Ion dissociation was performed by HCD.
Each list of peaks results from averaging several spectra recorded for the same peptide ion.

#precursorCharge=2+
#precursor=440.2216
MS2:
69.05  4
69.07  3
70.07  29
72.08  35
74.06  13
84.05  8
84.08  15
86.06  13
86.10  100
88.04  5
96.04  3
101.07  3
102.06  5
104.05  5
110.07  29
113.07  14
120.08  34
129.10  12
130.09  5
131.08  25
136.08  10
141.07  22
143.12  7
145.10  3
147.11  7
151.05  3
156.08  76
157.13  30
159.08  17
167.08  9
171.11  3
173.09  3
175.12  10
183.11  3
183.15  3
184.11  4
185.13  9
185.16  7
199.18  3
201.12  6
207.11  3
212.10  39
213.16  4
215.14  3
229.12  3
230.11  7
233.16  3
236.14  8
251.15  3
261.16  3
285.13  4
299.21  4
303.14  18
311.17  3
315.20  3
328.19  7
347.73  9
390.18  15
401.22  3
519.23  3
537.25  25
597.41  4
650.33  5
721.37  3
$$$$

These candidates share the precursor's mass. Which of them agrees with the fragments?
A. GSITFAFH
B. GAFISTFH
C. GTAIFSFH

GTAIFSFH, listed as C. Ion types: b and y; matched: 2 for A, 2 for B and 8 for C.

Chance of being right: 0.99
Assignments: 156.08 (y(1) +H), 303.14 (y(2) +F), 390.18 (y(3) +S), 537.25 (y(4) +F), 650.33 (y(5) +I), 721.37 (y(6) +A), 159.08 (b(2) +GT), 230.11 (b(3) +A), 285.13 (y(2)-H2O), 519.23 (y(4)-H2O), 141.07 (b(2)-H2O), 212.10 (b(3)-H2O), 131.08 (a(2)), 145.10 (TA-CO internal), 157.13 (AI-CO internal), 173.09 (TA internal), 185.13 (AI internal), 233.16 (IF-CO internal), 261.16 (IF internal), 74.06 (imm T), 86.10 (imm L/I), 110.07 (imm H), 120.08 (imm F)